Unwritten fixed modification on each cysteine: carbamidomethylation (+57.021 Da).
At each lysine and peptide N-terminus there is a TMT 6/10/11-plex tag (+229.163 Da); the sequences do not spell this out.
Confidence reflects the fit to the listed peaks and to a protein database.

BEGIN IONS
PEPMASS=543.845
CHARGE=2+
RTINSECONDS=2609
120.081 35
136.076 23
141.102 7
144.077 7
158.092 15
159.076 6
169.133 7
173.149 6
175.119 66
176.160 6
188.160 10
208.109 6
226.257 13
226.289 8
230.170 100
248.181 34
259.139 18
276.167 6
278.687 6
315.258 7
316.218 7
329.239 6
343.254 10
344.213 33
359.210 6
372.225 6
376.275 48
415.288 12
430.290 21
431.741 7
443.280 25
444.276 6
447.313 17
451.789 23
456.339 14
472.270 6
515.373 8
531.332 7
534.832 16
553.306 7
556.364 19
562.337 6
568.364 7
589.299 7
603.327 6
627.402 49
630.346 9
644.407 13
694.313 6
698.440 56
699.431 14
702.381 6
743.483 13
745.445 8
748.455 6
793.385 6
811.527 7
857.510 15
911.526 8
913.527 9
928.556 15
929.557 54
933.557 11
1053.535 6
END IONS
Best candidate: NVLAAITR [near certain, 99%]
Modified residues: only the fixed ones
Explained intensity: 46%
Backbone bonds with an ion: 7 of 7
Species: Homo sapiens
Precursor neutral mass: 1085.675 Da
Order not shown by the fragments: none
Peak labels:
ion	m/z
tag ion	230.170
y1	175.119
b5	698.440
b4	627.402
b1	344.213
b2	443.280
b3	556.364
y2-17	259.139
precursor-18^2+	534.832
y1-17	158.092
y7	743.483
y6	644.407
a2	415.288
y5	531.332
b6	811.527
a1	316.218
y3-17	372.225
y2	276.167

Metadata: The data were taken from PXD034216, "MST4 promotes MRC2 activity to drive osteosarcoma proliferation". The biological source of the sample is Homo sapiens. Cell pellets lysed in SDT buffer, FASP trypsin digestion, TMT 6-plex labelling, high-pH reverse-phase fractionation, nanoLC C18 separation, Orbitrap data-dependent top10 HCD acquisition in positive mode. The sample: strain: SaOS-2; material: osteosarcoma cells; tmt mix: MST4 overexpression and empty vector control, three replicates each. Enzymatic digestion was performed using trypsin. Which instrument and fragmentation? Orbitrap Fusion and HCD.